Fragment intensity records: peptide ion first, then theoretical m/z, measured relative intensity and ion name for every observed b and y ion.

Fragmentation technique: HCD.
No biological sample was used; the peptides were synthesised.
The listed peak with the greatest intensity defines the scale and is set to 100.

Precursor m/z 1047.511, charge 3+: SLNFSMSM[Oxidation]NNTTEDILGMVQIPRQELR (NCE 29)
<pre>
pk 175.119 72 [y1]
pk 201.123 54 [b2]
pk 288.203 39 [y2]
pk 315.166 100 [b3]
pk 399.733 39 [y6++]
pk 462.235 21 [b4]
pk 549.267 20 [b5]
pk 663.869 25 [y11++]
pk 680.307 17 [b6]
pk 776.953 38 [y13++]
pk 834.467 28 [y14++]
pk 949.512 45 [y16++]
pk 1000.036 36 [y17++]
pk 1057.057 18 [y18++]
pk 1114.079 57 [y19++]
pk 1231.112 53 [y21++]
pk 1296.633 35 [y22++]
pk 1340.149 25 [y23++]
</pre>

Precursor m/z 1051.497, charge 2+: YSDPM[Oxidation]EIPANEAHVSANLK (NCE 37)
<pre>
pk 147.113 5 [y1]
pk 260.197 7 [y2]
pk 366.130 8 [b3]
pk 374.240 5 [y3]
pk 445.277 7 [y4]
pk 463.182 6 [b4]
pk 532.309 27 [y5]
pk 610.218 9 [b5]
pk 625.828 8 [y12++]
pk 631.377 20 [y6]
pk 739.260 21 [b6]
pk 768.436 25 [y7]
pk 839.473 10 [y8]
pk 852.344 8 [b7]
pk 968.516 6 [y9]
pk 1082.559 5 [y10]
pk 1153.596 6 [y11]
pk 1250.649 100 [y12]
pk 1363.733 7 [y13]
</pre>

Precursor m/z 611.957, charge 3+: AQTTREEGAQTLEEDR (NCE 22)
<pre>
pk 175.119 2 [y1]
pk 200.103 32 [b2]
pk 290.146 3 [y2]
pk 301.151 7 [b3]
pk 331.161 3 [y5++]
pk 381.685 8 [y6++]
pk 419.188 12 [y3]
pk 437.207 8 [b8++]
pk 445.714 13 [y7++]
pk 472.725 15 [b9++]
pk 481.233 11 [y8++]
pk 536.755 29 [b10++]
pk 548.231 52 [y4]
pk 587.278 37 [b11++]
pk 643.820 8 [b12++]
pk 661.315 42 [y5]
pk 708.342 7 [b13++]
pk 716.837 2 [y12++]
pk 762.363 56 [y6]
pk 767.361 14 [y13++]
pk 816.385 8 [b7]
pk 817.884 100 [y14++]
pk 873.406 14 [b8]
pk 890.421 12 [y7]
pk 944.443 19 [b9]
pk 1018.480 2 [y9]
pk 1072.502 7 [b10]
pk 1173.549 2 [b11]
</pre>

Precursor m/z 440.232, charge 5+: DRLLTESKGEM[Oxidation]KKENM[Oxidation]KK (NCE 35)
<pre>
pk 147.113 83 [y1]
pk 272.135 53 [b2]
pk 275.208 9 [y2]
pk 300.179 7 [b5++]
pk 377.200 4 [b10+++]
pk 385.219 100 [b3]
pk 397.215 8 [y6++]
pk 461.576 4 [y11+++]
pk 490.587 23 [y12+++]
pk 498.303 55 [b4]
pk 533.601 8 [y13+++]
pk 565.296 8 [b10++]
pk 567.283 25 [y14+++]
pk 599.351 19 [b5]
pk 627.813 18 [y10++]
pk 665.329 8 [y5]
pk 728.394 6 [b6]
pk 735.376 14 [y12++]
</pre>